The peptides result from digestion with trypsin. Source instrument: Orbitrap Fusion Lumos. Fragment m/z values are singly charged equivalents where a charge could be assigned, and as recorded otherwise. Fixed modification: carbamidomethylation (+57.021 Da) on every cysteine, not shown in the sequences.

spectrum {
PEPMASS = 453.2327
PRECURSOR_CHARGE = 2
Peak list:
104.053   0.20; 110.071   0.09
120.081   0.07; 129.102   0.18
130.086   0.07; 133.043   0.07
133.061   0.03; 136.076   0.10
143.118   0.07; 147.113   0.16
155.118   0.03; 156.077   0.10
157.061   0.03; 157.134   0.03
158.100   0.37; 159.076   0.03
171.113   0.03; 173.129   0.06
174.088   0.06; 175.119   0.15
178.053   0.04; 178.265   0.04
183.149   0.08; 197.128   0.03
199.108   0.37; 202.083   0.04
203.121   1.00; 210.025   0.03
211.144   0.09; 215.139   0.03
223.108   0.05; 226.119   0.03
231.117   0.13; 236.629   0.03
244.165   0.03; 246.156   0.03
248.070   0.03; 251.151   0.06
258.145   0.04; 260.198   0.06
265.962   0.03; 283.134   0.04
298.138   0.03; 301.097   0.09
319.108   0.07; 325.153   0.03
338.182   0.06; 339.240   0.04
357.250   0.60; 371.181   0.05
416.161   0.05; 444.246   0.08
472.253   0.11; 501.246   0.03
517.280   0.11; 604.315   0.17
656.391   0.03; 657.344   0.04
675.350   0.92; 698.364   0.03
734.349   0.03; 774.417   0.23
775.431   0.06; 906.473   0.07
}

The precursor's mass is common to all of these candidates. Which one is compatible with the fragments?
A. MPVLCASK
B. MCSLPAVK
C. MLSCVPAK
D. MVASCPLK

D: MVASCPLK. The b and y ions that match come to 2 for A, 2 for B, 2 for C and 9 for D.

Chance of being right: 0.99
Matched peaks:
203.121,a2
675.350,y6
357.250,y3
774.417,y7
104.053,immonium M
129.102,y1-H2O
604.315,y5
147.113,y1
231.117,b2
517.280,y4
211.144,int PL
301.097,int ASC-H2O
183.149,int PL-CO
130.086,y1-NH3
133.043,immonium C(cam)
143.118,int VA-CO
319.108,int ASC
338.182,y6^2+
260.198,y2
416.161,int ASCP
371.181,b4-H2O
657.344,y6-H2O
258.145,int VAS
339.240,y3-H2O
171.113,int VA
159.076,int AS
248.070,int SC